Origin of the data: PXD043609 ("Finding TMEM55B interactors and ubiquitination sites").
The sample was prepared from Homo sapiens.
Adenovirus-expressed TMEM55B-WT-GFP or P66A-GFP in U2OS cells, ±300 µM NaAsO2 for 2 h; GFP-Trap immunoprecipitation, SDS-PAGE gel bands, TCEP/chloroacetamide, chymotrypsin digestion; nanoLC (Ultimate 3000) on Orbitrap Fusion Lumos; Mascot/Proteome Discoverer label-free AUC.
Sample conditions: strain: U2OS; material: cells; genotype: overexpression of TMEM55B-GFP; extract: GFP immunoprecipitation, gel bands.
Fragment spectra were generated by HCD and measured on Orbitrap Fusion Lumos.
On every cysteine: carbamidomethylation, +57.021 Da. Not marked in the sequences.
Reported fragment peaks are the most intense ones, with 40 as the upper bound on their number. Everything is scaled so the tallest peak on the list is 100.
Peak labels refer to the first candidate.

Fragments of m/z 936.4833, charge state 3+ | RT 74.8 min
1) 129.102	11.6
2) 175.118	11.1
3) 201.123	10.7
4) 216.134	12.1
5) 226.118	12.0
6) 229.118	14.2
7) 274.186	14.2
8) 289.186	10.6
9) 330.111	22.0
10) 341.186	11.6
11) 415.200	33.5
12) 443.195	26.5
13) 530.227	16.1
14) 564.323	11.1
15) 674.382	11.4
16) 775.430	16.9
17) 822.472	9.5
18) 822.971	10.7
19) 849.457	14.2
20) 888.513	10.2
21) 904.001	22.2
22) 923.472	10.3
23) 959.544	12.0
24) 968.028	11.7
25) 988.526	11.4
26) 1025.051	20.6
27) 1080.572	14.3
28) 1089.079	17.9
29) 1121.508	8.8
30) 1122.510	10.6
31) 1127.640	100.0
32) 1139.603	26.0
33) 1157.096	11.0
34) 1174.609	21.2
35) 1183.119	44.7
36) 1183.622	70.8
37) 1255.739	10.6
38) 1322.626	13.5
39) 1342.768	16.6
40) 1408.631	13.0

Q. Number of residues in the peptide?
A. Residues: 26.

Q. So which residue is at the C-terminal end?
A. Arginine, R.

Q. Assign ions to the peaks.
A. 175.118 y_1 +R, 274.186 y_2 +V, 674.382 y_6, 775.430 y_7 +T, 888.513 y_8 +L, 959.544 y_9 +A, 1127.640 y_11 +PA, 564.323 y_11++, 1255.739 y_12 +K, 1342.768 y_13 +S, 822.472 y_16++ +STL, 904.001 y_17++ +Y, 968.028 y_18++ +Q, 1025.051 y_19++ +N, 1089.079 y_20++ +Q, 1139.603 y_21++ +T, 1183.119 y_22++ +S, 330.111 b_3 +[Gln->pyro-Glu]-QSM, 443.195 b_4 +I, 530.227 b_5 +S, 1080.572 y_20-NH3++, 1174.609 y_22-NH3++, 415.200 a_4, 201.123 int. IS, 216.134 int. SK, 229.118 int. EV, 822.971 y_16++ isotope, 1183.622 y_22++ isotope

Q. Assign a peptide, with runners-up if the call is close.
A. {"[Gln->pyro-Glu]-QSMISTQNQYSTLSKPAALTGTLEVR": "firm"}

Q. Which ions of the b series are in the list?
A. b3, b4 and b5.

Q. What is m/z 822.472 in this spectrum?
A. At m/z 822.472 the ion is y_16++, which denotes the last 16 residues (STLSKPAALTGTLEVR), charge 2+.

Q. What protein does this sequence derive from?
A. Serine/threonine-protein kinase N2 (PKN2, Q16513), residues 309 to 334.

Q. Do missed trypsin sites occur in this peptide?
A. Missed sites: 0.